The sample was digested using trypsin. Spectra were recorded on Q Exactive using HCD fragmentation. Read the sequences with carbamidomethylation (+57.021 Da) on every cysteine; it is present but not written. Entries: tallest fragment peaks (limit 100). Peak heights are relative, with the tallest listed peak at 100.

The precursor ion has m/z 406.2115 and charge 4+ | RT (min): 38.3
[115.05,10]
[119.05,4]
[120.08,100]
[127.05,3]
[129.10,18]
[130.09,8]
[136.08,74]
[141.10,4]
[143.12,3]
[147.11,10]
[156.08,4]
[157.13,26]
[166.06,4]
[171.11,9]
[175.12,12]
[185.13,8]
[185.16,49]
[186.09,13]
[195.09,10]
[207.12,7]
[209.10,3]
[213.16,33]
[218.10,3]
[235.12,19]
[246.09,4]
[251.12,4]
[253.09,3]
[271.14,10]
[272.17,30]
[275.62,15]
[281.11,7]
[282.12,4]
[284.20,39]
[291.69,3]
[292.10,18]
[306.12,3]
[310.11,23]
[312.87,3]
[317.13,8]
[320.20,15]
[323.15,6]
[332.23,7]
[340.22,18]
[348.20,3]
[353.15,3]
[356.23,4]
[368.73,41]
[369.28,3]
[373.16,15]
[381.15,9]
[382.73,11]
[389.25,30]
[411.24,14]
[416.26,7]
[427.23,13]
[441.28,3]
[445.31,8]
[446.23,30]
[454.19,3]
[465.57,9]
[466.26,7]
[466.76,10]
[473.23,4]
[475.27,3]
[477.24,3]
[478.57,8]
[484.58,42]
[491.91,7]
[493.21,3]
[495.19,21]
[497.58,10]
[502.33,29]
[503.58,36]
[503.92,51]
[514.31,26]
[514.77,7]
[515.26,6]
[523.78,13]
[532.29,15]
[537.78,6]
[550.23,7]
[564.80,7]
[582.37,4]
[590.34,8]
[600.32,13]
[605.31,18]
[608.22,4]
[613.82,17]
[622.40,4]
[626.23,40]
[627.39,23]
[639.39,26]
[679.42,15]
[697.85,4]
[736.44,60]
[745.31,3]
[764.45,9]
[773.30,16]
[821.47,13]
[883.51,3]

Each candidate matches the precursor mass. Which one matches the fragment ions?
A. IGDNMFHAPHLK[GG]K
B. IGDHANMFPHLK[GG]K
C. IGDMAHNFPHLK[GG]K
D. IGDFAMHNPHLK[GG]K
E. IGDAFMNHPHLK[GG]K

Choose B, IGDHANMFPHLK[GG]K. Matched b and y ions: 11 for A, 14 for B, 12 for C, 11 for D and 11 for E.

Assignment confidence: 0.99
Fragment matches: immonium F = 120.08; y1-18 = 129.10; y1-17 = 130.09; a2 = 143.12; y1 = 147.11; b2 = 171.11; GDH internal = 310.11; ANM internal = 317.13; y4(2+) = 320.20; HAN internal = 323.15; y5(2+) = 368.73; GDHA internal = 381.15; y2 = 389.25; y10(3+) = 446.23; HANM internal = 454.19; y11(3+) = 484.58; y3 = 502.33; y12(3+) = 503.58; y12(3+) 13C = 503.92; y8(2+) = 564.80; PHLK[GG] internal = 590.34; y9(2+) = 600.32; y4 = 639.39; y5 = 736.44; y6 = 883.51